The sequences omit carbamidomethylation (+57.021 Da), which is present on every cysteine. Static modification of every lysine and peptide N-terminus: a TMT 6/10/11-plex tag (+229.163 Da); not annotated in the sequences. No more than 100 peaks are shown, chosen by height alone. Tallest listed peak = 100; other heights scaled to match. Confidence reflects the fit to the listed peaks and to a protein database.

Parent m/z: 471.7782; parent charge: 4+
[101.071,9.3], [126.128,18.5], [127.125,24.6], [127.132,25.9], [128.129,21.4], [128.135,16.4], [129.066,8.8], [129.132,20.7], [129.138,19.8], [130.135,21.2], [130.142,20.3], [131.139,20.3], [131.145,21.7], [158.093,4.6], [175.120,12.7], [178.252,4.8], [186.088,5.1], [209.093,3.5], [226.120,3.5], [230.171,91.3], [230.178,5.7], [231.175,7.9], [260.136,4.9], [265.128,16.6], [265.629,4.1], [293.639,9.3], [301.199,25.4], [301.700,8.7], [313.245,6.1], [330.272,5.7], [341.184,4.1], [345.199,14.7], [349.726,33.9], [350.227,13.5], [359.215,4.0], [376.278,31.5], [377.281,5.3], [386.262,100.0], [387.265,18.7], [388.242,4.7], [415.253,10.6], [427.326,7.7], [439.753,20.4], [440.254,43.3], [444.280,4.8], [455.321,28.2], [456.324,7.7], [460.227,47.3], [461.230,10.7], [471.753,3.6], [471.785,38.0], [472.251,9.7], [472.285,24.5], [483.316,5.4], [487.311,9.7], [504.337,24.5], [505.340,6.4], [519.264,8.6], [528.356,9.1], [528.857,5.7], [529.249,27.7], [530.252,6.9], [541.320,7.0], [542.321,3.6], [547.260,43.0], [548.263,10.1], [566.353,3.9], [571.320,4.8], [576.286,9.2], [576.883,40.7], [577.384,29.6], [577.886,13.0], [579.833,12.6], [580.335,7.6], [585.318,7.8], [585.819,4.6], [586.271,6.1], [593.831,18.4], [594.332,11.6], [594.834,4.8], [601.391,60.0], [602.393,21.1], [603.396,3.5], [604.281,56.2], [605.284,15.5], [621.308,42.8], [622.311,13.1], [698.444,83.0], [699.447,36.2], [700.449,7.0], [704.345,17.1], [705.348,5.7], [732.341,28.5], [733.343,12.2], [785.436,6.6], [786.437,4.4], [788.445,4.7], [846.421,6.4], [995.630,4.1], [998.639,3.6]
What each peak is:
| m/z | ion |
|---|---|
| 101.071 | Imm-Q |
| 126.128 | reporter ion |
| 127.125 | reporter ion |
| 127.132 | reporter ion |
| 128.129 | reporter ion |
| 128.135 | reporter ion |
| 129.132 | reporter ion |
| 129.138 | reporter ion |
| 130.135 | reporter ion |
| 130.142 | reporter ion |
| 131.139 | reporter ion |
| 131.145 | reporter ion |
| 158.093 | int. GQ-CO |
| 186.088 | int. GQ |
| 226.120 | int. QP |
| 230.171 | cleaved tag |
| 231.175 | cleaved tag isotope |
| 301.199 | y3++ |
| 301.700 | y3++ isotope |
| 345.199 | b1 |
| 349.726 | y4++ |
| 350.227 | y4++ isotope |
| 376.278 | y1 |
| 377.281 | y1 isotope |
| 427.326 | int. PK-CO |
| 455.321 | int. PK |
| 456.324 | int. PK isotope |
| 460.227 | b2 |
| 461.230 | b2 isotope |
| 487.311 | y2-NH3 |
| 504.337 | y2 |
| 505.340 | y2 isotope |
| 519.264 | a3 |
| 528.356 | y5++ |
| 528.857 | y5++ isotope |
| 529.249 | b3-H2O |
| 530.252 | b3-H2O isotope |
| 547.260 | b3 |
| 548.263 | b3 isotope |
| 576.286 | a4 |
| 576.883 | y6++ |
| 577.384 | y6++ isotope |
| 577.886 | y6++ 2nd isotope |
| 585.318 | b7-NH3++ |
| 585.819 | b7-NH3++ isotope |
| 586.271 | b4-H2O |
| 593.831 | b7++ |
| 594.332 | b7++ isotope |
| 594.834 | b7++ 2nd isotope |
| 601.391 | y3 |
| 602.393 | y3 isotope |
| 603.396 | y3 2nd isotope |
| 604.281 | b4 |
| 605.284 | b4 isotope |
| 698.444 | y4 |
| 699.447 | y4 isotope |
| 700.449 | y4 2nd isotope |
| 704.345 | a5 |
| 705.348 | a5 isotope |
| 732.341 | b5 |
| 733.343 | b5 isotope |
Match: DDSGQPKPPQK, probability 0.99
Formula: C74[13C]12H141N18[15N]3O25
Theoretical neutral mass: 1883.0721 Da
Backbone bonds with an ion: 10 of 10
Protein match: Sigma54 specific transcriptional regulator, Fis family (Dhaf_4608, B8FXK8)
Protein's organism: Desulfitobacterium hafniense
Measured neutral mass: 1883.084 Da
Residues the ladder does not order: none

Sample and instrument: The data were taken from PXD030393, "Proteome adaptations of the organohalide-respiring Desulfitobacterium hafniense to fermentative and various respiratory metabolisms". Species: Desulfitobacterium hafniense DCB-2. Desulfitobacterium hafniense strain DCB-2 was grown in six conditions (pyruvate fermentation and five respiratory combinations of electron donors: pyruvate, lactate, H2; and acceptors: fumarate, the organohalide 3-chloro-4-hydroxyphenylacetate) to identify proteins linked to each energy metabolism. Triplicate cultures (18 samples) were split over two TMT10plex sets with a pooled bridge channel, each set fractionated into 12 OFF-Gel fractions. The sample: strain: DCB-2; material: cells; extract: OFF-Gel peptide fraction; fraction: 06. Protease used: trypsin. These are HCD spectra acquired on Orbitrap Fusion Lumos.